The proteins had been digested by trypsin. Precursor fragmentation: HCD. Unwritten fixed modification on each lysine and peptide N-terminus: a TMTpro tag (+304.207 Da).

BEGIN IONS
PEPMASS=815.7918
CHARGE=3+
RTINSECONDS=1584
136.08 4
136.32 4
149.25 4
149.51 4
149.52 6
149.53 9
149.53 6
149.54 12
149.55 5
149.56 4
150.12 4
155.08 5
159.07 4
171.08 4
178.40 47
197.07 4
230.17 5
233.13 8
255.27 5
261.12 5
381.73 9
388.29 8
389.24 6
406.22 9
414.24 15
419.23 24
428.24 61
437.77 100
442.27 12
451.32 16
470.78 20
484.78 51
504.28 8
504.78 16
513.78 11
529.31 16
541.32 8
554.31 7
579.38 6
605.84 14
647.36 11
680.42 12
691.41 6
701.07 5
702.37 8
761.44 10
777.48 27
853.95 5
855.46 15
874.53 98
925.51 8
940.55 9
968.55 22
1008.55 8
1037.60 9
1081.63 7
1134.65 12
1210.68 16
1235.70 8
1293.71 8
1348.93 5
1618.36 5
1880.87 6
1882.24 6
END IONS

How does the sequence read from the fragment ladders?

Precursor m/z = 815.7918, charge = 3+, neutral mass = 2444.354 Da.

Series: y; read from: C-terminus; start: water plus a proton (19.018):
y1 451.32: +432.30 = K(+304.21)
y2 579.38: +128.06 = Q
y3 680.42: +101.04 = T
y4 777.48: +97.06 = P
y5 874.53: +97.05 = P
y6 1037.60: +163.07 = Y
y7 1134.65: +97.05 = P
y8 1235.70: +101.05 = T
From the last y ion up to MH+: 1209.66 = a gap of unknown composition

The b ions, taken from the N-terminus, build up from a proton (1.007):
b1 442.27: +441.26 = H with the terminal +304.21
b2 529.31: +87.04 = S
b? 855.46: +326.15 = a gap of unknown composition
b? 968.55: +113.09 = L/I
b? 1081.63: +113.08 = L/I
b? 1210.68: +129.05 = E

So far the sequence reads HS[gap 326.15]LLETPYPPTQK, with masses in place of the unread parts. Mass does not tell L from I, so L stands for either.

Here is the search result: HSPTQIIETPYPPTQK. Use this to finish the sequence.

Gap 326.15 -> PTQ (326.159)
Whole peptide: calculated 2444.356 Da, measured 2444.354.

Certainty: 0.99
Assignments: immonium Y = 136.08, int. PY-CO = 233.13, int. PY = 261.12, y4++ = 389.24, b5-H2O++ = 419.23, b5++ = 428.24, y5++ = 437.77, b1 = 442.27, y1 = 451.32, b6++ = 484.78, b2 = 529.31, b7++ = 541.32, y2 = 579.38, b8++ = 605.84, b9-H2O++ = 647.36, y3 = 680.42, y4 = 777.48, b5 = 855.46, y5 = 874.53, a6 = 940.55, b6 = 968.55, y6 = 1037.60, b7 = 1081.63, y7 = 1134.65, b8 = 1210.68, y8 = 1235.70, b9-H2O = 1293.71